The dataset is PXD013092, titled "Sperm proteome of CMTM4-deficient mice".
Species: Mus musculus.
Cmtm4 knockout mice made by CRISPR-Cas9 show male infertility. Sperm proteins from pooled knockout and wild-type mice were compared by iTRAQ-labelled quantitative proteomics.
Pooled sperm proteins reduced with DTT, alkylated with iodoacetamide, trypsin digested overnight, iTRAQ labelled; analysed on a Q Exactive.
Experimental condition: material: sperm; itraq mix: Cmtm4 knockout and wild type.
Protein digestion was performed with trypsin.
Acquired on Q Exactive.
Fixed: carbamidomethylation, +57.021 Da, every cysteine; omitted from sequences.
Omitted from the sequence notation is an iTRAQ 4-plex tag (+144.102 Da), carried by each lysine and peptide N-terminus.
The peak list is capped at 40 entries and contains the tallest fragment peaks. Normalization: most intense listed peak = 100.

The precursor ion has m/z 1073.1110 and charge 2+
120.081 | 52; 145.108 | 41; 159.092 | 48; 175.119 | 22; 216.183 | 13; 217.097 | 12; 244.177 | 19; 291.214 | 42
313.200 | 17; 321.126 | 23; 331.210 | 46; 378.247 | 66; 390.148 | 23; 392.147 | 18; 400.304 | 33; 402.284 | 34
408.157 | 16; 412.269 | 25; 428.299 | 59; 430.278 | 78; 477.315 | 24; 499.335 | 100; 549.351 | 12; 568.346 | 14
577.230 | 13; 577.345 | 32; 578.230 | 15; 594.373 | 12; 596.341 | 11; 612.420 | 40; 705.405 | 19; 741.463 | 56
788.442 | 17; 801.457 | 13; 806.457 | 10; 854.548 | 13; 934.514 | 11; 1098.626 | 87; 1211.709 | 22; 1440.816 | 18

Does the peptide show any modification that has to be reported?
The answer is no.

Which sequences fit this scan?
VSVFQTQLPSLGAGLLQSR
Reliability: 99%

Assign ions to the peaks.
y1 175.119, y8 801.457, y11 1098.626, y12 1211.709, y14 1440.816, b1 244.177, b2 331.210, b3 430.278, b4 577.345, b5 705.405, b6 806.457, b7 934.514, b2-H2O 313.200, b3-H2O 412.269, b6-H2O 788.442, a1 216.183, a3 402.284, a4 549.351, imm. F 120.081, whole tag 145.108